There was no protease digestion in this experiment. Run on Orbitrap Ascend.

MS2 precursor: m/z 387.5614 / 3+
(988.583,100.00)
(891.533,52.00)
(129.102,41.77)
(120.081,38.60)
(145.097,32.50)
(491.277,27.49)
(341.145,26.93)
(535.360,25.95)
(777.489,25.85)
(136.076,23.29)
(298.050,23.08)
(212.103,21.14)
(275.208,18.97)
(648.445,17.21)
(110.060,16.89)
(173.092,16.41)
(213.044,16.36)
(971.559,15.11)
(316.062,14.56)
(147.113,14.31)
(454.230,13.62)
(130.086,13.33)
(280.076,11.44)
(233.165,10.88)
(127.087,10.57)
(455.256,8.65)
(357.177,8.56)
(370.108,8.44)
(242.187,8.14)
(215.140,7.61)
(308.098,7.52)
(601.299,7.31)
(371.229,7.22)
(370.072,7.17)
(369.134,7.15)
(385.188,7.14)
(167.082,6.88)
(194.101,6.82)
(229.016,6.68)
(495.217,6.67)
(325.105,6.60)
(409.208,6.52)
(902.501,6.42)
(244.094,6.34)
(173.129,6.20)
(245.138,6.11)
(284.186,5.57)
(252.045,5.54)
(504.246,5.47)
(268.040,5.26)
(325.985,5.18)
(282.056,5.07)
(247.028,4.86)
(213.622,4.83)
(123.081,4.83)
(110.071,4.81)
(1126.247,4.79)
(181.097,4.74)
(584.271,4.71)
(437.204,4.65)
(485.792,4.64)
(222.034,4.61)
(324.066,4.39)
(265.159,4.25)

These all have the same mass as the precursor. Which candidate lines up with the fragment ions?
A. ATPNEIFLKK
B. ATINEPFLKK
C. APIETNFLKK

It is A, ATPNEIFLKK.

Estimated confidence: confident
Assignments:
* 147.113 = y1
* 275.208 = y2
* 535.360 = y4
* 648.445 = y5
* 777.489 = y6
* 891.533 = y7
* 988.583 = y8
* 173.092 = b2
* 129.102 = y1-18
* 130.086 = y1-17
* 971.559 = y8-17
* 485.792 = y8-18^2
* 495.217 = b5-18
* 145.097 = a2
* 212.103 = PN internal
* 242.187 = LK internal
* 244.094 = NE internal
* 341.145 = PNE internal
* 357.177 = NEI internal
* 454.230 = PNEI internal
* 504.246 = NEIF internal
* 601.299 = PNEIF internal
* 120.081 = imm F